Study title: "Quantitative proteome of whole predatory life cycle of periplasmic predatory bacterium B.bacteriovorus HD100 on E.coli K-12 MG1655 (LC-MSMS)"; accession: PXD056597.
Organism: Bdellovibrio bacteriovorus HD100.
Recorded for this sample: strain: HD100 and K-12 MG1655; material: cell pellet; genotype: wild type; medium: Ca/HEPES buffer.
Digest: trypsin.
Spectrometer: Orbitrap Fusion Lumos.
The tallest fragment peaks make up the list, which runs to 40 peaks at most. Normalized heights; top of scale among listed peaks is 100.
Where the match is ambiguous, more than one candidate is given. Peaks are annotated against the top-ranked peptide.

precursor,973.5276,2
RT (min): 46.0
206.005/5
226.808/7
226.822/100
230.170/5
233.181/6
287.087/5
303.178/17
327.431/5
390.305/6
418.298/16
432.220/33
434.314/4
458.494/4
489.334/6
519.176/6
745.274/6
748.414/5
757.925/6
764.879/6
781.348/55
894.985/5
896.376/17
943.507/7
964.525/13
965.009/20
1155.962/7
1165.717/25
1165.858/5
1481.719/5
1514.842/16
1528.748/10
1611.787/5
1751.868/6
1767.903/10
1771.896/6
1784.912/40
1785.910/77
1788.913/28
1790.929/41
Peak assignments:
y2+: 303.178
y3+: 432.220
y6+: 781.348
y7+: 896.376
y10+: 1528.748
y10++: 764.879
b1+: 418.298
b2+: 489.334
b5+: 1165.717
b8+: 1514.842
b8++: 757.925
a1+: 390.305
prec-H2O++: 964.525
prec-NH3++: 965.009
int. AK(+304.21)ED: 748.414
Possible identities: {"(+304.21)-IAK(+304.21)EDYADEQR": 0.99}
Intensity explained: 39%
From protein: Uncharacterized protein (Bd3304, Q6MI66)
Precursor neutral mass: 1945.041 Da